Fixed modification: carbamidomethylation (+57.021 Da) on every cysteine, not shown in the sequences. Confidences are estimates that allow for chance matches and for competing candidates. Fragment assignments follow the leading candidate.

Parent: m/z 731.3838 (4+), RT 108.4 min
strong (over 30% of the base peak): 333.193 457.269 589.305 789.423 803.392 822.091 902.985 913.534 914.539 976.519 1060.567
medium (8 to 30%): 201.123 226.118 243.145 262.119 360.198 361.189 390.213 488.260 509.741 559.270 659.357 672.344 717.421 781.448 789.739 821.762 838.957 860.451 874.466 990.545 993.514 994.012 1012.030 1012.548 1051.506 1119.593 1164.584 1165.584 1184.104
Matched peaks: 201.12 int. SL; 226.12 b(2)-NH3; 243.15 b(2); 360.20 y(3); 390.21 b(3); 488.26 y(4); 589.31 y(5); 672.34 b(6); 781.45 y(14)^2; 789.42 y(7); 803.39 b(7); 838.96 y(15)^2; 860.45 y(8); 874.47 y(16)^2; 902.99 y(17)^2; 976.52 y(18)^2; 1012.03 y(19)^2; 1060.57 y(20)^2
Possible sequences:
1. NKFPQGMPAFGADALRFTLASLTQQGR (confidence 99%)
PTMs: none | Molecular formula: C130H204N38O37S | Calculated monoisotopic mass: 2921.4970 Da | Precursor error: +3.1 ppm | Matched intensity: 48% | Bond coverage: 15 of 26 | From protein: Valine--tRNA ligase (valS, Q1D3Z2) | Location: 584-610 | Organism: Myxococcus xanthus | Neutral mass: 2921.506 Da

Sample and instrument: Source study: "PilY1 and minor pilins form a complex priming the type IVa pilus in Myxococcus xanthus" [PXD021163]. Biological source: Myxococcus xanthus DK 1622. Experimental condition: strain: DK1622 derivative. For digestion, trypsin was used. Note that the instrument was Q Exactive.